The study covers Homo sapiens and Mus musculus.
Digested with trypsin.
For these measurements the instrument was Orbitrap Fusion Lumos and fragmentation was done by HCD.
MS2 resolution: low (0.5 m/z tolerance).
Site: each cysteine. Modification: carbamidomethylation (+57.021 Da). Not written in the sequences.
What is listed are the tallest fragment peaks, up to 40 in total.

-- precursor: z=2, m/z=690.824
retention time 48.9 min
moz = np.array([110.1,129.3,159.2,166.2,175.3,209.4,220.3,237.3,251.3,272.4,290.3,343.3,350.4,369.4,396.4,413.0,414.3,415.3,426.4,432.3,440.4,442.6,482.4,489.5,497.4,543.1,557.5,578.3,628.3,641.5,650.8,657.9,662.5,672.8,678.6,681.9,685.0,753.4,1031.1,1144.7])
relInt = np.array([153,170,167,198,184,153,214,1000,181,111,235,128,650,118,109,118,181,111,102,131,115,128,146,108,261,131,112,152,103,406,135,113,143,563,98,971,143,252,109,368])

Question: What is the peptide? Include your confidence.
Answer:
1. VHLFMAGGYDDR - confident, 99%

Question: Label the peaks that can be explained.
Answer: {"imm H": 110.1, "y1": 175.3, "a2": 209.4, "b2-NH3": 220.3, "b2": 237.3, "y2": 290.3, "b3": 350.4, "b4": 497.4, "y11(2+)": 641.5, "precursor-H2O(2+)": 681.9, "y7": 753.4, "y10": 1144.7}